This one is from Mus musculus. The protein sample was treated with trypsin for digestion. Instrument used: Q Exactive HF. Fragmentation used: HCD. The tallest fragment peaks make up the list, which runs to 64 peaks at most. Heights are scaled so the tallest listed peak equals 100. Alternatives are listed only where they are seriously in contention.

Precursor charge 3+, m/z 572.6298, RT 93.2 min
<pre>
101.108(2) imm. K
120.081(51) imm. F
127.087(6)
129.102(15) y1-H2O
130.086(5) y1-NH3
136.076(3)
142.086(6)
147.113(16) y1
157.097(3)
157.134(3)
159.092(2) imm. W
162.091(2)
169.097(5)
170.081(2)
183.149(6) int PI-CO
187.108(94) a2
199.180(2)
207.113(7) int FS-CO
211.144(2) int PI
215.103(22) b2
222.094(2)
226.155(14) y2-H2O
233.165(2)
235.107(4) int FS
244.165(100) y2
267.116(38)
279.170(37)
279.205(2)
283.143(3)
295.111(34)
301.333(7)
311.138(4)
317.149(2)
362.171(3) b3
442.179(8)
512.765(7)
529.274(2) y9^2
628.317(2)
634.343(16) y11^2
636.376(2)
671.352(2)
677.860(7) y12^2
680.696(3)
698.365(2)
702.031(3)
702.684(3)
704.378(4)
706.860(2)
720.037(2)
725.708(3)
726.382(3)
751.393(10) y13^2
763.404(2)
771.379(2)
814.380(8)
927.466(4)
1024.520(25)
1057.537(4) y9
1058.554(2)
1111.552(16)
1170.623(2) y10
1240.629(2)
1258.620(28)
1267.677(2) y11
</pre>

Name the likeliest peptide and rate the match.
DVFSPIGERLGWDPK
Match confidence: 99%